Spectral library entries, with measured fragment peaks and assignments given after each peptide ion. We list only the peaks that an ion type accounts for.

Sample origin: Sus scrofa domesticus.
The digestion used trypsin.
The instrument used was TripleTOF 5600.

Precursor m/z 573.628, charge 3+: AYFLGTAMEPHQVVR
120.081; 0.18 [imm(F)]
136.075; 0.20 [imm(Y)]
175.119; 0.06 [y1]
207.113; 0.35 [a2]
212.102; 0.09 [internal-GTA-H2O]
230.112; 0.05 [internal-GTA]
235.107; 0.37 [b2]
373.262; 0.06 [y3]
382.175; 0.30 [b3]
603.806; 0.07 [y11-H2O++]
638.374; 0.15 [y5]
733.886; 0.05 [y13-H2O++]
735.426; 1.00 [y6]
846.452; 0.05 [y7-H2O]
864.471; 0.36 [y7]
995.501; 0.32 [y8]
1066.549; 0.17 [y9]
1167.600; 0.07 [y10]
1224.617; 0.75 [y11]
1337.706; 0.24 [y12]
1484.771; 0.27 [y13]
Chance of being right: 99%

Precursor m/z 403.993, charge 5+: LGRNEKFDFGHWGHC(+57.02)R
110.071; 0.09 [imm(H)]
120.081; 0.15 [imm(F)]
159.092; 0.05 [imm(W)]
265.116; 0.03 [y4++]
284.797; 0.04 [y6+++]
335.149; 0.21 [y2]
457.217; 0.10 [internal-GRNE]
472.207; 0.03 [y3]
528.735; 0.06 [y8++]
529.230; 0.40 [y4]
570.293; 0.06 [b5]
698.285; 0.05 [y5-NH3]
715.310; 0.28 [y5]
715.312; 0.06 [y11-NH3++]
852.371; 0.09 [y6]
909.385; 0.08 [y7]
960.494; 0.19 [b8]
1056.466; 0.13 [y8]
1171.488; 0.12 [y9]
1318.569; 0.11 [y10]
1902.866; 0.25 [y15]
2015.955; 1.00 [p]
Chance of being right: 99%